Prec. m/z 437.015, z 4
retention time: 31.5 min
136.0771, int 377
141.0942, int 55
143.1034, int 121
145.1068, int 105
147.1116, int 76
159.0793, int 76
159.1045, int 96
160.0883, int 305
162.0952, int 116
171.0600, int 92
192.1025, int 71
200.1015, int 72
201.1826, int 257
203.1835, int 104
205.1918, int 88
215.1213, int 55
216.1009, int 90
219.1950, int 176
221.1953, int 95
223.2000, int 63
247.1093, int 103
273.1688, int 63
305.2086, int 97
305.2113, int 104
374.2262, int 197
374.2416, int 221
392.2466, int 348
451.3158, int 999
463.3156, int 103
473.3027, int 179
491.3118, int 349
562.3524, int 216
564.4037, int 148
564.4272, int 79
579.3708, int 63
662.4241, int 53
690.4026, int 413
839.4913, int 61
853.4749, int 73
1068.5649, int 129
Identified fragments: {"451.3158": "y1 +K(itraq8)", "564.4037": "y2 +I", "392.2466": "b1 +(itraq8)-S", "491.3118": "b2 +V", "562.3524": "b3 +A", "690.4026": "b4 +Q", "853.4749": "b5 +Y", "1068.5649": "b8 +TGG", "473.3027": "b2-H2O", "463.3156": "a2", "200.1015": "internal-AQ", "136.0771": "immonium Y", "305.2113": "whole tag"}
What it could be:
- (itraq8)-SVAQYTGGIIK(itraq8) | confident
Modified residues: an iTRAQ 8-plex tag on the N-terminus and an iTRAQ 8-plex tag on K11
Formula: C65[13C]14H133N19[15N]2O22
Monoisotopic mass: 1744.0344 Da
Share of listed intensity explained: 54%
Source protein: Mitochondrial-processing peptidase subunit alpha (Pmpca, Q9DC61)
Protein positions: 288-298
Neutral mass: 1744.031 Da
Residues whose order the peaks leave open: T6-G8

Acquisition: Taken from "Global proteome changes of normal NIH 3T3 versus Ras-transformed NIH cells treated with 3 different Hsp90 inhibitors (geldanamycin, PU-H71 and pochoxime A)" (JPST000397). The sample under study is from Mus musculus. The sample: material: cultured fibroblast cells; time: 24 h treatment; medium: DMEM with 10% fetal bovine serum; mixed in run: normal NIH-3T3 and Ras-transformed NIH-3T3 cells treated with vehicle (DMSO), geldanamycin, PU-H71 or pochoxime A. Cleaved with trypsin. For these measurements the instrument was TripleTOF 5600.